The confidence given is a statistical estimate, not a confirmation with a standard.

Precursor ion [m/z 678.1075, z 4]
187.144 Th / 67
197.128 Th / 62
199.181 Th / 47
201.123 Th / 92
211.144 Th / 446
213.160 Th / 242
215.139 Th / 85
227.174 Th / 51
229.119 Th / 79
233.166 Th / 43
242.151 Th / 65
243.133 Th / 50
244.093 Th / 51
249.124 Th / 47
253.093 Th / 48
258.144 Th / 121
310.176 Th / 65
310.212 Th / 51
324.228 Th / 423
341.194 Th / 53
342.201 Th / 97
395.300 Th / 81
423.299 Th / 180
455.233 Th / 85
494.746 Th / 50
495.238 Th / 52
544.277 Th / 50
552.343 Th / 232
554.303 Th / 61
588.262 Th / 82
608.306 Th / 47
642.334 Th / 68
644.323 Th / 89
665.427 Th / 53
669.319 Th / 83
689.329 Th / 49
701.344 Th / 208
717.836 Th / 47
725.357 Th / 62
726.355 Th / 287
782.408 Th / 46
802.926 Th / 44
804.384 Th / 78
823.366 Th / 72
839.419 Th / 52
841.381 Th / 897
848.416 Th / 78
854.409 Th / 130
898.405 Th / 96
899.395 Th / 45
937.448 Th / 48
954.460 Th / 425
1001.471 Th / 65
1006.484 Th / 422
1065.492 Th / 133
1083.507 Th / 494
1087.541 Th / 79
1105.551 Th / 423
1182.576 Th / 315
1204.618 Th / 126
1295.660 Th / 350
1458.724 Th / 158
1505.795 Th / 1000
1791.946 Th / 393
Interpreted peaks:
ion	m/z
y3 +GHK	341.194
y4 +N	455.233
y5 +V	554.303
y7 +GD	726.355
y8 +D	841.381
y9 +L	954.460
y10 +E	1083.507
y11 +V	1182.576
y12 +L	1295.660
y14 +PI	1505.795
y15++ +V	802.926
b5	588.262
b6 +L	701.344
b7 +F	848.416
b9 +TG	1006.484
b10 +V	1105.551
b11 +V	1204.618
y8-H2O	823.366
y9-NH3	937.448
y10-H2O	1065.492
b9-H2O++	494.746
b9-NH3++	495.238
b10-H2O	1087.541
b10-H2O++	544.277
b12-H2O++	642.334
int(VP)	197.128
int(IL-CO)	199.181
int(VE-CO)	201.123
int(PI)	211.144
int(LV)	213.160
int(EL-CO)	215.139
int(IL)	227.174
int(VE)	229.119
int(EL)	243.133
int(FT)	249.124
int(TGV)	258.144
int(VPI)	310.212
int(PIL)	324.228
int(LVE)	342.201
int(VPIL)	423.299
int(PILVE)	552.343
int(PILVEL)	665.427
Match: SKGEE(cam)LFTGVVPILVELDGDVNGHK
Estimated confidence: 25%
Runners-up: SKGE(cam)ELFTGVVPILVELDGDVNGHK 25%; (cam)-SKGEELFTGVVPILVELDGDVNGHK 15%; SK(cam)GEELFTGVVPILVELDGDVNGHK 10%
The site of the modification is ambiguous.

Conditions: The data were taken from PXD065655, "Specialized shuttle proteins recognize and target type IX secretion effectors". Taxon: Flavobacterium johnsoniae. Sample conditions: strain: CJ1827 (streptomycin-resistant derivative of ATCC 17061); material: cell lysate; medium: Casitone Yeast Extract (CYE); extract: anti-GFP co-immunoprecipitation after DSSO cross-linking. Proteolytic enzyme: trypsin. Note that the instrument was Q Exactive Plus. The software merged each recognised isotope cluster into one peak at charge 1.